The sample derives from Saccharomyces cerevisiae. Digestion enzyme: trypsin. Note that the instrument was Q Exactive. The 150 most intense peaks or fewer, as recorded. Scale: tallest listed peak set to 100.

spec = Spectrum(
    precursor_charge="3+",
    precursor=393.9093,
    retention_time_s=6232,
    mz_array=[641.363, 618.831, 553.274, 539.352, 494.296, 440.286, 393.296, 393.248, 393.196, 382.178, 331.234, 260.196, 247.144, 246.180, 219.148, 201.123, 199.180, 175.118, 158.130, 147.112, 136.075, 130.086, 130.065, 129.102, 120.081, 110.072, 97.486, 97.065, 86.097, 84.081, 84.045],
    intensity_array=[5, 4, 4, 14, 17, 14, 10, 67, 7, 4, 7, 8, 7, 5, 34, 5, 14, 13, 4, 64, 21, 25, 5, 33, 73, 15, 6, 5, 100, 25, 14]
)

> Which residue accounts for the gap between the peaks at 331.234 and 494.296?
The gap comes to 163.062. The residue that fits is tyrosine (Y), residue mass 163.063.

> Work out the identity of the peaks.
84.081: imm K-NH3, 86.097: imm L/I, 120.081: imm F, 129.102: y1-H2O+, 130.086: y1-NH3+, 136.075: imm Y, 147.112: y1+, 201.123: TV internal, 219.148: VF-CO internal, 247.144: VF internal, 260.196: y2+, 331.234: y3+, 382.178: FYA internal, 440.286: b4+, 494.296: y4+, 539.352: b5+, 641.363: y5+

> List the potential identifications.
KPLTVFYAIK
Posterior probability: 0.99

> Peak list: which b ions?
b4 and b5.